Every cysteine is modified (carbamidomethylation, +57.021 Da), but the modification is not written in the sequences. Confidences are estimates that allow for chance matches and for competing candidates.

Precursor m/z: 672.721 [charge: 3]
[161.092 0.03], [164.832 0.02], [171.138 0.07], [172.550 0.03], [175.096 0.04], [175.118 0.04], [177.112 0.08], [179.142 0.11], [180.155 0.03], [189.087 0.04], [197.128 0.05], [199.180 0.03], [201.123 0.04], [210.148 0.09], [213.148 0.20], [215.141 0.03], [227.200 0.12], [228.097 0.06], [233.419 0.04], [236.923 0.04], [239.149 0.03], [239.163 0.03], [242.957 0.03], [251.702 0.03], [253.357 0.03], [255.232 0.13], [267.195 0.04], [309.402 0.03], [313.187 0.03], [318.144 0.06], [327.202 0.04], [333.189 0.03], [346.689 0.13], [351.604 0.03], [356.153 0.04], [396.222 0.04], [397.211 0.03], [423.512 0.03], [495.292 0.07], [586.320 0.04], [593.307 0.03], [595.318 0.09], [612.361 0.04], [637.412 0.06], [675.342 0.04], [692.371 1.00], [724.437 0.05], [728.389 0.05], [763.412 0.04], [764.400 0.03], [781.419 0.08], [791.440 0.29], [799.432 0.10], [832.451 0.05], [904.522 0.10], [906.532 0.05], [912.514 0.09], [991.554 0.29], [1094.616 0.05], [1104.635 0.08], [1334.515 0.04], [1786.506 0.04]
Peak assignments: 175.12 = y1+ +R, 595.32 = y5+, 692.37 = y6+ +P, 346.69 = y6++, 791.44 = y7+ +V, 396.22 = y7++, 904.52 = y8+ +I, 991.55 = y9+ +S, 1104.64 = y10+ +I, 189.09 = b2+ +ST, 586.32 = b7+, 728.39 = b9+ +AA, 799.43 = b10+ +A, 912.51 = b11+ +L, 675.34 = y6-NH3+, 228.10 = b3-H2O+, 356.15 = b5-H2O+, 781.42 = b10-H2O+, 1094.62 = b13-H2O+, 161.09 = a2+, 197.13 = int(VP), 201.12 = int(IS), 313.19 = int(VAAA), 318.14 = int(PGY), 327.20 = int(AAAL)
Candidate: STGAGLVAAALISIVPGYISR
Match probability: 0.99
Calculated monoisotopic mass: 2015.1415 Da
Explained intensity: 61%
Cleavages seen: 11 of 20
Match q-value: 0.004
Cleavage: one end was not made by the enzyme

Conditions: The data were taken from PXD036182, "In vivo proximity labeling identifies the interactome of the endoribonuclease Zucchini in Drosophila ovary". The material is from Drosophila melanogaster. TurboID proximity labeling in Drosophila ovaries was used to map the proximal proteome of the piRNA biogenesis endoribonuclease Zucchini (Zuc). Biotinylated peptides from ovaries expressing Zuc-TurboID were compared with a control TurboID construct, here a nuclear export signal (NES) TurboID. The digest was prepared with trypsin. How were the spectra acquired? On Orbitrap Eclipse, using HCD.